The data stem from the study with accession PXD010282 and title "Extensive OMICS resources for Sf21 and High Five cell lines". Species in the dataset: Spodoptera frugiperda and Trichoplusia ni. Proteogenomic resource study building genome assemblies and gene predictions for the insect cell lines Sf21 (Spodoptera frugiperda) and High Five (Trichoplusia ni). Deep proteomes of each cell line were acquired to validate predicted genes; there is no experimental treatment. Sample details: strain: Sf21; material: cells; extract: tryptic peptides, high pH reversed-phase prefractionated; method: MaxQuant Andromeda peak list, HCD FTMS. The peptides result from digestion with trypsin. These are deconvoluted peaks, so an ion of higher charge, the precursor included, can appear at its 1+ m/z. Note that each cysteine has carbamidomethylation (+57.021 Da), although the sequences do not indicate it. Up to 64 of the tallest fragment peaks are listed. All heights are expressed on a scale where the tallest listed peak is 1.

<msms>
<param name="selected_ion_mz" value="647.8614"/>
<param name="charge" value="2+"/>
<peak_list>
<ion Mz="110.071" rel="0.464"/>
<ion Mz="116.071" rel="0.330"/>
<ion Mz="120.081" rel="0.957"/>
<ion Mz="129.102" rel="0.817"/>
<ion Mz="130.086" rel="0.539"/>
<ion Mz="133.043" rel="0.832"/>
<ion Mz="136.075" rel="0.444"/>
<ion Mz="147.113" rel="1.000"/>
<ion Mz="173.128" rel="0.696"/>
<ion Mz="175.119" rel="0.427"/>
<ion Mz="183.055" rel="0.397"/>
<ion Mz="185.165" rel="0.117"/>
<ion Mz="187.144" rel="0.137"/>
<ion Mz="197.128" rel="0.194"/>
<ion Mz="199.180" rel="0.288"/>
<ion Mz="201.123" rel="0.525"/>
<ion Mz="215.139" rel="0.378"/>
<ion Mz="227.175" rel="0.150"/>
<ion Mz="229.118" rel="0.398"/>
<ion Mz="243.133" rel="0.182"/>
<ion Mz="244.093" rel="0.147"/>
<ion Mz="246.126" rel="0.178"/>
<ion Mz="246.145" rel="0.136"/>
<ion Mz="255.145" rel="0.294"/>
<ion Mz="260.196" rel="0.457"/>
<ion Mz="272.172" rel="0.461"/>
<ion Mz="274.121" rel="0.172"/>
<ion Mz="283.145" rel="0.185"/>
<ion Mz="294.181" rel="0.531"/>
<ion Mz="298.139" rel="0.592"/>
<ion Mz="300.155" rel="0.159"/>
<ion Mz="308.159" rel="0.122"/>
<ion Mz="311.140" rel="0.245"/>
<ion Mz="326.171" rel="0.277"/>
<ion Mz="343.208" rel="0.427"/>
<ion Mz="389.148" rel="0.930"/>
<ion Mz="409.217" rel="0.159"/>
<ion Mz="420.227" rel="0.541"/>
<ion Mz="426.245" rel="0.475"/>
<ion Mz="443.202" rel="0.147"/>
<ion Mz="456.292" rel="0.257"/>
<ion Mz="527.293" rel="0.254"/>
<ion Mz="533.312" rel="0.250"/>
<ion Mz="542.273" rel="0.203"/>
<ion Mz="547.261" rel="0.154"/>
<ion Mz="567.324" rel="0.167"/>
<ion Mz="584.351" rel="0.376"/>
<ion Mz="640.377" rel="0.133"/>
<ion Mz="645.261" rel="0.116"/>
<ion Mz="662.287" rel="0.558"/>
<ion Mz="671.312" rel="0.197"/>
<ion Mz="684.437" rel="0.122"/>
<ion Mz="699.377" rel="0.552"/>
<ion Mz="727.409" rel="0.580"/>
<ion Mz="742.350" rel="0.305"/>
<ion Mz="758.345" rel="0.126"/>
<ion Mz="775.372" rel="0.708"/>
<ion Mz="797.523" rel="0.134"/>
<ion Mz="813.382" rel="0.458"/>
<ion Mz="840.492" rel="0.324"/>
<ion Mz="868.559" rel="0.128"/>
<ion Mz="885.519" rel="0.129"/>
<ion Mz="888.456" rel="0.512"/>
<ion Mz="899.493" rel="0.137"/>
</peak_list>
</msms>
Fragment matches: y(1)+ 147.113, y(2)+ 294.181, y(7)+ 885.519, b(5)+ 547.261, b(6)+ 662.287, b(7)+ 775.372, b(8)+ 888.456, y(1)-H2O+ 129.102, y(1)-NH3+ 130.086, y(9)-NH3++ 527.293, b(6)-NH3+ 645.261, b(7)-NH3+ 758.345, a(2)+ 197.128, Imm-H 110.071, Imm-F 120.081
Match: [Gln->pyro-Glu]-QLANHDLLLFK (99%)
Chemical formula: C61H95N15O16 | Calculated monoisotopic mass: 1293.7081 Da | Error: +0.1 ppm | Backbone bonds with an ion: 7 of 10 | Organism: Spodoptera frugiperda | Observed mass: 1293.708 Da | Order not shown by the fragments: Q1-N4